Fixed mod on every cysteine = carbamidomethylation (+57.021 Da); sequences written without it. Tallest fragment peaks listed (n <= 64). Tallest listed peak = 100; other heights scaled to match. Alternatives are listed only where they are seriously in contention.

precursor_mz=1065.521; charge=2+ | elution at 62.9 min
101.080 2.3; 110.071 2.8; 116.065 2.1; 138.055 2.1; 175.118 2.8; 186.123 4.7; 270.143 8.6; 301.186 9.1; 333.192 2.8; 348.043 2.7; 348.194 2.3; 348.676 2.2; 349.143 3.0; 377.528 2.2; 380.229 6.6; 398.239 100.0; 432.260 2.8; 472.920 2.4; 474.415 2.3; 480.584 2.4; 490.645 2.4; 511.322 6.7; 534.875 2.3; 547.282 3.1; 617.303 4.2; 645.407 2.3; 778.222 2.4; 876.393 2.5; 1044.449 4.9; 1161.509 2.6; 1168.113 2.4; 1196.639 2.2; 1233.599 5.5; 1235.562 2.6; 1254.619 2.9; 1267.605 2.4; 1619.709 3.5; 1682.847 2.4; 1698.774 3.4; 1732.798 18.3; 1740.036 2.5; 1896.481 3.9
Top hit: GKFVDDDVDEANTGGVIPPGK
Match confidence: 0.90
Chemical formula: C92H144N24O34
Explained intensity: 65%
Protein: Uncharacterized protein (AXG93_424s1050, A0A176WDR9)
Organism: Marchantia polymorpha
Observed mass: 2129.027 Da
Order not fixed by the main ion series: G1-K2, D6-V8, D9-V16, P19-K21
Annotation: b2 186.123, y3 301.186, b3 333.192, y4-H2O 380.229, y4 398.239, b4 432.260, y5 511.322, b5 547.282, y13 1254.619, b16 1619.709, y17 1698.774, b17 1732.798

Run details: The sample was prepared from Marchantia polymorpha. The sample: run type: fraction series; material: thallus with rhizoids; pooled conditions: Tak-1, Tak-2, Mpfer-1, Mpmri-1; extract: strong cation exchange fractionation; fraction: SCX fraction 6. Protein cleavage by trypsin. Fragment spectra were generated by HCD and measured on Q Exactive Plus.